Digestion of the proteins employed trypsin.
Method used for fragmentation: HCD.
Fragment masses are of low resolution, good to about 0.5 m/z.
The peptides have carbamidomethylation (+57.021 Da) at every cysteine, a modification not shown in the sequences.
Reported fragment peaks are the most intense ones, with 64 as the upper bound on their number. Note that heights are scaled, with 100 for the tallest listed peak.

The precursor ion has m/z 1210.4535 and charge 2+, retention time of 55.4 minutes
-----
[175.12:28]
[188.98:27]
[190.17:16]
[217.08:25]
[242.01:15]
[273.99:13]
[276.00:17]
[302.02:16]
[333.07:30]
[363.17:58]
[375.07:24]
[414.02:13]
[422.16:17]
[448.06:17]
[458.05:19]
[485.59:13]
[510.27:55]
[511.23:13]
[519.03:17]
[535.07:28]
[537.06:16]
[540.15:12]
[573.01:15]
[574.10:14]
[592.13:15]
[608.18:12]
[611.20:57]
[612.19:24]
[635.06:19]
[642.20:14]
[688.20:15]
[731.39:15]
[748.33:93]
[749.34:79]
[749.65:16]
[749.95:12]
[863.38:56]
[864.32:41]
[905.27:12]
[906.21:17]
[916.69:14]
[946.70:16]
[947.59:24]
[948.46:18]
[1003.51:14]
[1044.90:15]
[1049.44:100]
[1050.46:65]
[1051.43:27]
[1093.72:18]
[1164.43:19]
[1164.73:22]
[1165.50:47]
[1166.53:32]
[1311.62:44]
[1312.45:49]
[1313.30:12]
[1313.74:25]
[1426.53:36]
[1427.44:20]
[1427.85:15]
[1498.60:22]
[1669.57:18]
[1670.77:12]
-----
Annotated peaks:
y1	175.12
a2	188.98
b2	217.08
y2	276.00
y3	363.17
a5	448.06
b5-18	458.05
y4	510.27
y4 M+1	511.23
y5	611.20
y5 M+1	612.19
y6-17	731.39
y6	748.33
y7	863.38
b9-18	905.27
y18(2+)	1044.90
y8	1049.44
y8 M+1	1050.46
y9	1164.43
y10	1311.62
y11	1426.53
y11 M+1	1427.44
y14	1669.57
y14 M+1	1670.77
Likeliest peptide: SEDGSDCGDADFDWDHTFSTR
Posterior probability: 99%
Precursor error: -0.3 ppm
Backbone bonds with an ion: 14 of 20
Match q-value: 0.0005
Measured neutral mass: 2418.892 Da
Order not fixed by the main ion series: S1-E2, G4-C7, G8-A10